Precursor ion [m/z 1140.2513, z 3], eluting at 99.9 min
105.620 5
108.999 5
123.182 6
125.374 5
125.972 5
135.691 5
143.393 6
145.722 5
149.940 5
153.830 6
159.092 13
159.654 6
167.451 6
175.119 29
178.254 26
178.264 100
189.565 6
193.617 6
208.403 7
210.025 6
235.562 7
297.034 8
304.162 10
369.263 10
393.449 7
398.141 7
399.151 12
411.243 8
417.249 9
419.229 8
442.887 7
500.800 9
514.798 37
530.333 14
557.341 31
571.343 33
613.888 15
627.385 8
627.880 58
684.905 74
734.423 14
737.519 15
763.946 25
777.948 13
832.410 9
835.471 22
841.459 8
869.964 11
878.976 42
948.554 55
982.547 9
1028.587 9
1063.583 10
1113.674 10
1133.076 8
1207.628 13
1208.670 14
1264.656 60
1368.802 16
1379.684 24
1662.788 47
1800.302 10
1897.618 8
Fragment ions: 175.12 -> y1 +R | 304.16 -> y2 +E | 417.25 -> y3 +I | 530.33 -> y4 +I | 734.42 -> y6 +GF | 835.47 -> y7 +T | 948.55 -> y8 +I | 1063.58 -> y9 +D | 1207.63 -> y11 +GS | 1264.66 -> y12 +G | 1379.68 -> y13 +D | 1662.79 -> y16 +PAD | 737.52 -> b1 +[TMTpro]-K[TMTpro] | 369.26 -> b1++ | 1028.59 -> b3 +MC[Carbamidomethyl] | 514.80 -> b3++ | 571.34 -> b4++ +L | 627.88 -> b5++ +L | 1368.80 -> b6 +N | 684.91 -> b6++ | 777.95 -> b7++ +W | 878.98 -> b9++ +SD | 869.96 -> b9-H2O++ | 399.15 -> internal-DPAD | 419.23 -> internal-ITGF | 159.09 -> imm. W
Peptide: [TMTpro]-K[TMTpro]MC[Carbamidomethyl]LLNWSDPADDGGSDITGFIIER
Match confidence: 0.99
Other contenders: none found
Mods: a TMTpro tag on the N-terminus, a TMTpro tag on K1 and carbamidomethylation on C3; Precursor error: +3.7 ppm; Cleavages seen: 18 of 24; Protein's organism: Mus musculus

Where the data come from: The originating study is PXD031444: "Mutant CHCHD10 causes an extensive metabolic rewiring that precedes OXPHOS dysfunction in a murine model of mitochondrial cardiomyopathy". The sample derives from Mus musculus. Experimental condition: material: heart. The digest was prepared with trypsin. Acquisition: HCD on Orbitrap Fusion Lumos.